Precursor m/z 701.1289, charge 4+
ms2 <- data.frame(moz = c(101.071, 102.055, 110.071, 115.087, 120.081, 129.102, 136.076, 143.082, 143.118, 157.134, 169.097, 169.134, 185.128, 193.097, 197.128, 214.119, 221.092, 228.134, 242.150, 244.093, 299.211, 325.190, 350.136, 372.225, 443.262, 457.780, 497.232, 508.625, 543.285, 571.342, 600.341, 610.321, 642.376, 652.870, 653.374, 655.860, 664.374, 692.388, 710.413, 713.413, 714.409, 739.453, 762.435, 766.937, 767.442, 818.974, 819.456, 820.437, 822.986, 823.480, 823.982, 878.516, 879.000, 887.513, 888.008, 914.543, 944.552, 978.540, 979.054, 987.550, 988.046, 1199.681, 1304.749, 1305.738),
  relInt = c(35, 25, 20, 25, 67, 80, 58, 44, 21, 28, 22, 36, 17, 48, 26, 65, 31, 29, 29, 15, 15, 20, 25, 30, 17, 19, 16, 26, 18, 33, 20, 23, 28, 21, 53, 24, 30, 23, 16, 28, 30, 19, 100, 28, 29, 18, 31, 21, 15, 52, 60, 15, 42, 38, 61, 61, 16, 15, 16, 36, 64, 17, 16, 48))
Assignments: 372.225 (y4), 443.262 (y5 +A), 914.543 (y9), 457.780 (y9²⁺), 1199.681 (y12 +GDL), 600.341 (y12²⁺), 664.374 (y13²⁺ +Q), 762.435 (y15²⁺ +PV), 508.625 (y15³⁺), 818.974 (y16²⁺ +L), 221.092 (b2 +GY), 350.136 (b3 +E), 129.102 (y1-H2O), 655.860 (y13-NH3²⁺), 193.097 (a2), 325.190 (int(PVQ)), 610.321 (int(PVQGDL)), 101.071 (imm(Q)), 102.055 (imm(E)), 120.081 (imm(F)), 136.076 (imm(Y))
Match: GYELAFDQLQLPVQGDLPVFKAPAGK (90%)
Calculated mass: 2800.4800 Da; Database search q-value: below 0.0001; Source protein: beta-galactosidase (Amuc_0824, B2UQC2); Neutral mass: 2800.486 Da; Stretches of unproven order: G1-Y2, L4-Q10, P12-V13, G15-L17, P18-K21, P23-K26

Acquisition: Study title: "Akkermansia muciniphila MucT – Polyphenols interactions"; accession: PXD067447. Sample origin: Akkermansia muciniphila ATCC BAA-835. The sample: strain: MucT (ATCC BAA-835); material: cells; medium: basal medium; treatment: vehicle control; time: 12 h. enzyme=trypsin. Run on Orbitrap Exploris 480, fragmented with HCD.